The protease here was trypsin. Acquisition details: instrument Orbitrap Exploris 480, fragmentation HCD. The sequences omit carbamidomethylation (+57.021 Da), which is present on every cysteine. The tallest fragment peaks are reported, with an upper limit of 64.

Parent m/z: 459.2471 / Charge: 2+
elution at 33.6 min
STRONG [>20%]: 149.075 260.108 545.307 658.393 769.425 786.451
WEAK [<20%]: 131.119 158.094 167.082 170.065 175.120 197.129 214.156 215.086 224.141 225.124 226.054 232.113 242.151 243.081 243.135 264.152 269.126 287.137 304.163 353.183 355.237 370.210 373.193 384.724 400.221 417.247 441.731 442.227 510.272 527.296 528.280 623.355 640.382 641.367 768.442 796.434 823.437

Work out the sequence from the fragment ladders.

A precursor at m/z 459.2471 with charge 2+ means a neutral mass of 916.480 Da.

The y series is read from the C-terminus and starts from water plus a proton (19.018):
y1 175.120: +156.102 = R
y2 304.163: +129.043 = E
y3 417.247: +113.084 = L/I
y4 545.307: +128.060 = Q
y5 658.393: +113.086 = L/I
y6 786.451: +128.058 = Q
Step from the last y ion to MH+: 131.04 = M

b-ion series, N-terminus onward, starting at 1.007 (a proton):
b2 260.108: +259.101 = a gap consistent with C(+57.02) + V, or M + Q
b3 373.193: +113.085 = L/I

Matched peptide: MQLQLER. Calculated mass: 916.480 Da. Caveat: nothing in these steps tells L from I.

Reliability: firm, 99%
Peak labels: y1 = 175.120 | y2 = 304.163 | y3 = 417.247 | y4 = 545.307 | y5 = 658.393 | y6 = 786.451 | b2 = 260.108 | b3 = 373.193 | y1-NH3 = 158.094 | y2-NH3 = 287.137 | y3-NH3 = 400.221 | y4-H2O = 527.296 | y4-NH3 = 528.280 | y4-H2O 2+ = 264.152 | y5-H2O = 640.382 | y5-NH3 = 641.367 | y6-H2O = 768.442 | y6-NH3 = 769.425 | y6-H2O 2+ = 384.724 | b2-NH3 = 243.081 | a2 = 232.113 | int(QL-CO) = 214.156 | int(LE-H2O) = 225.124 | int(QL) = 242.151 | int(LE) = 243.135 | int(LQL) = 355.237 | int(QLQ) = 370.210